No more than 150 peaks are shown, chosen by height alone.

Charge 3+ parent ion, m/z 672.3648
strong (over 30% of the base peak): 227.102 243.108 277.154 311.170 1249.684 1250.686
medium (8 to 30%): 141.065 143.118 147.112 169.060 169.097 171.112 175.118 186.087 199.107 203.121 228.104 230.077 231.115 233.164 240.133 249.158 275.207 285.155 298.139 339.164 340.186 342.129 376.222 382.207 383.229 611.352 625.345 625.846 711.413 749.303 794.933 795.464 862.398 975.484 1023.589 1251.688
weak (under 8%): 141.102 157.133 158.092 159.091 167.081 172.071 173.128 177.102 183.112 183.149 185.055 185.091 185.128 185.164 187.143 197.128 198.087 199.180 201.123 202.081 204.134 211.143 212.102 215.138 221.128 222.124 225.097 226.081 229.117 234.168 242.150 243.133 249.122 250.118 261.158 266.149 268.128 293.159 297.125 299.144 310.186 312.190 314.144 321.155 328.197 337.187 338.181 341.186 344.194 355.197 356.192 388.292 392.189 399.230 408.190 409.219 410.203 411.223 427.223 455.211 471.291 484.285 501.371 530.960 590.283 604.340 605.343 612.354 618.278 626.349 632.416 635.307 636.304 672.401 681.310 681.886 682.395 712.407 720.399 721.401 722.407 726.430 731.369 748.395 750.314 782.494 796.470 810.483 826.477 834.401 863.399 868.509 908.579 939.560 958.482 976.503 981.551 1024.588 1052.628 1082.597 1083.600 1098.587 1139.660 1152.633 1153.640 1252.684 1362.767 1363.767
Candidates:
1. ANGLAPEIPEDLYMLIKK | confident
Modified residues: none | Molecular formula: C92H151N21O27S | Error: -4.1 ppm | Cleavages seen: 13 of 17 | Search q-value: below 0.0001 | Source protein: Small ribosomal subunit protein uS15 N-terminal domain-containing protein (PTTT1_LOCUS1307, A0A8J9SX59) | Residues: 77-94 | Protein's organism: Phaeodactylum tricornutum | Order not fixed by the main ion series: A1-N2, P6-E7, D11-Y13
Peaks accounted for: 1249.684 [y(10)] | 1250.686 [y(10) iso1] | 243.108 [b(3)] | 298.139 [APE internal] | 340.186 [PEI internal] | 186.087 [b(2)] | 625.345 [y(10) 2+] | 1251.688 [y(10) iso2] | 625.846 [y(10) 2+ iso1] | 339.164 [b(4)-NH3] | 342.129 [PED internal] | 275.207 [y(2)] | 169.060 [b(2)-NH3] | 147.112 [y(1)] | 975.484 [b(10)-NH3] | 285.155 [NGL internal] | 1023.589 [y(8)] | 794.933 [y(13) 2+] | 618.278 [PEDLY internal] | 225.097 [b(3)-H2O] | 328.197 [a(4)] | 356.192 [b(4)] | 1152.633 [y(9)] | 411.223 [LAPE internal] | 626.349 [y(10) 2+ iso2] | 158.092 [a(2)] | 455.211 [IPED internal] | 632.416 [y(5)] | 242.150 [GLA internal] | 1362.767 [y(11)] | 681.886 [y(11) 2+] | 501.371 [y(4)] | 338.181 [b(4)-H2O] | 226.081 [b(3)-NH3] | 410.203 [b(5)-NH3] | 388.292 [y(3)] | 341.186 [PEI internal iso1] | 635.307 [b(7)-H2O] | 409.219 [b(5)-H2O] | 1024.588 [y(8) iso1] | 1363.767 [y(11) iso1] | 681.310 [PEIPED internal] | 1153.640 [y(9) iso1] | 1252.684 [y(10) iso3] | 748.395 [b(8)-H2O] | 299.144 [APE internal iso1]

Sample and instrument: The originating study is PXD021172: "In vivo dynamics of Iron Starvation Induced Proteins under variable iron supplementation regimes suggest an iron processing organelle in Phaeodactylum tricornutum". Species sampled: Phaeodactylum tricornutum. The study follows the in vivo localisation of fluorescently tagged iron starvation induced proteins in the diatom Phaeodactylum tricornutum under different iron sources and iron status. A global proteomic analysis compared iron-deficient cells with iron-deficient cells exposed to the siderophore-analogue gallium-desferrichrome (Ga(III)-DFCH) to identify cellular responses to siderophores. The sample: material: cells. The proteins had been digested by trypsin. Instrument: Q Exactive Plus.